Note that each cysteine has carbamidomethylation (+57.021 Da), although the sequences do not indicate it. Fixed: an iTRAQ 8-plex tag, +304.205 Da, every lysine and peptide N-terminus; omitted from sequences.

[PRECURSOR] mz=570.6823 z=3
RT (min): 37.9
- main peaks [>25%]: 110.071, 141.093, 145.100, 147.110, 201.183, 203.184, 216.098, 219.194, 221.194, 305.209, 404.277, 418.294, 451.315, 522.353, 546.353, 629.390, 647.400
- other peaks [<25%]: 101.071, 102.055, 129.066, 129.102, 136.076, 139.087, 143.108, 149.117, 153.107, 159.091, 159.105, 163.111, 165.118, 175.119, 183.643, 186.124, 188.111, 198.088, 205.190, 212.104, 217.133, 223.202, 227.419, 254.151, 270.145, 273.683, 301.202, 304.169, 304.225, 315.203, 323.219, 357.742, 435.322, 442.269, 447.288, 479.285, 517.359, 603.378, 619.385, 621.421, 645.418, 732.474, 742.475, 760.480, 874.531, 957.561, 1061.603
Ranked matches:
  LQTLNTNVAK (very high)
Calculated monoisotopic mass: 1709.0297 Da; Neutral mass: 1709.025 Da; Stretches of unproven order: T6-N7
Peaks accounted for: {"y1 +K": 451.32, "y2 +A": 522.35, "y3 +V": 621.42, "b1 +L": 418.29, "b2 +Q": 546.35, "b3 +T": 647.40, "b4 +L": 760.48, "b5 +N": 874.53, "b3-H2O": 629.39, "b4-H2O": 742.48, "b6-H2O": 957.56, "Imm-Q": 101.07, "intact tag": 305.21}

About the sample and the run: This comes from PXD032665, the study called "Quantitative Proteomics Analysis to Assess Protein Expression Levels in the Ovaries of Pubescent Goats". The sample derives from Capra hircus. Proteolysis was carried out with trypsin. Measured on Q Exactive HF.